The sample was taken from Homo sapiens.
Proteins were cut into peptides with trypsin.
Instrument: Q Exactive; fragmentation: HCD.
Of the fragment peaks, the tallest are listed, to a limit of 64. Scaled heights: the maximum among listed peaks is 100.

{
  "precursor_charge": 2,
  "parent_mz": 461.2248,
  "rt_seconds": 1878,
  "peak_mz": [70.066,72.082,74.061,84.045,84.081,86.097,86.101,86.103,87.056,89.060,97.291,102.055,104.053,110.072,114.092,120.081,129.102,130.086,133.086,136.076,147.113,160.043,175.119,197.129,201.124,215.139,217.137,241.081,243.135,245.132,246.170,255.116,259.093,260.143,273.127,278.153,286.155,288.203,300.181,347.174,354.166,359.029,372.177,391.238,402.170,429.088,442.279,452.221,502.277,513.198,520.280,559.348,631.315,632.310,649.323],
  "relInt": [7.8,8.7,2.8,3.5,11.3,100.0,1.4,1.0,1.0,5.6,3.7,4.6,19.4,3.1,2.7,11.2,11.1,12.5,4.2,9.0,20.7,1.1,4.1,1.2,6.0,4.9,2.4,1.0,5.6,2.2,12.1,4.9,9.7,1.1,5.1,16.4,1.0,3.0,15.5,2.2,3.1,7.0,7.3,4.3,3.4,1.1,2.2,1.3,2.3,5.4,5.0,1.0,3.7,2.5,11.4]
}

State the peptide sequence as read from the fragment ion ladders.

With a charge of 2+, the precursor at m/z 461.2248 amounts to 920.435 Da as a neutral molecule.

The y ladder begins at 19.018 (water plus a proton) and is read from the C-terminus:
y1 147.113: +128.095 = K
y2 278.153: +131.040 = M
y3 391.238: +113.085 = L/I
y4 520.280: +129.042 = E
y5 649.323: +129.043 = E
MH+ minus the last y ion: 272.12 = residues not identified by this step

b series read N-terminus first; origin at a proton (1.007):
b1 160.043: +159.036 = M with the terminal +27.99
b2 273.127: +113.084 = L/I
b3 402.170: +129.043 = E

This spectrum was matched to [+27.9949]-MLEEIMK, which has a computed mass of 920.435 Da. Telling L from I takes more than these masses.

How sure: 85%
Fragment ions: L/I immonium (86.097), y1+ (147.113), M immonium (104.053), y2+ (278.153), y1-NH3+ (130.086), y5+ (649.323), K-NH3 immonium (84.081), y1-H2O+ (129.102), internal EE (259.093), internal LEE (372.177), internal LE (243.135), b4-H2O+ (513.198), b2+ (273.127), y4+ (520.280), b2-H2O+ (255.116), internal LE-CO (215.139), E immonium (102.055), y3+ (391.238), y5-H2O+ (631.315), E-H2O immonium (84.045), b3+ (402.170), internal LEE-H2O (354.166), a2+ (245.132), precursor-H2O++ (452.221), b1+ (160.043), y2-H2O+ (260.143), internal EE-H2O (241.081)